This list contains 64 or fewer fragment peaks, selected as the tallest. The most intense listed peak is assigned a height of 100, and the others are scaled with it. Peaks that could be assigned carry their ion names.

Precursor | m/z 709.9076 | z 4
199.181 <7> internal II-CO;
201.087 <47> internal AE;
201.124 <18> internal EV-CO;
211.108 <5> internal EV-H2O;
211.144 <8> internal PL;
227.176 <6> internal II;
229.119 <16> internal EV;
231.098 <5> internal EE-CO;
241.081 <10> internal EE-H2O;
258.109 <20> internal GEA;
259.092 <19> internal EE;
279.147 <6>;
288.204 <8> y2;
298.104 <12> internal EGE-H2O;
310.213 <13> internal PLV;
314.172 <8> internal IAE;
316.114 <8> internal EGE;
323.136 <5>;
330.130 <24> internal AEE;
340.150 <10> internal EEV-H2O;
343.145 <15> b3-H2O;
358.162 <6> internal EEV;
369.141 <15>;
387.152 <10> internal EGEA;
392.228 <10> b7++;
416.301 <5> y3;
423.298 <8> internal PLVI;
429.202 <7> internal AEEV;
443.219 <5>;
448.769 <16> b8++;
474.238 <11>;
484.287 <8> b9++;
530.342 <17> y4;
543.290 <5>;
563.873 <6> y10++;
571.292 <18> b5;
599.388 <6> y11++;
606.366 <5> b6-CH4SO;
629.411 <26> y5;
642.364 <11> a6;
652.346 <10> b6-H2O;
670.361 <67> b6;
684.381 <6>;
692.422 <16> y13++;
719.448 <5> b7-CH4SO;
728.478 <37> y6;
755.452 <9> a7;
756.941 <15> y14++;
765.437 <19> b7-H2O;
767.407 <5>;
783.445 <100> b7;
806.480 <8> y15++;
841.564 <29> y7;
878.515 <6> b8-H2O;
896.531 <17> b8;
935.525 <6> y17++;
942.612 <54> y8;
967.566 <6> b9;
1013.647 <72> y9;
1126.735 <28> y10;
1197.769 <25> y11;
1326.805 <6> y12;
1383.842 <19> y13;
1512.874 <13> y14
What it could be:
#1 [Formyl]-M[Oxidation]GKPLVIIAEEVEGEALATLVVNKLR, probability 75%
#2 other, probability 25%
Neutral mass: 2835.601 Da

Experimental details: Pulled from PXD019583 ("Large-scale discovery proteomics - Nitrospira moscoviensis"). Sample from Nitrospira moscoviensis. Sample conditions: strain: M-1; genome: NZ_CP011801.1; material: cells; medium: NOB mineral salts medium with nitrite; setting: membrane bioreactor, steady state; extract: membrane protein fraction (DDM solubilised). Proteins were cut into peptides with trypsin. Mass spectrometer used: Q Exactive.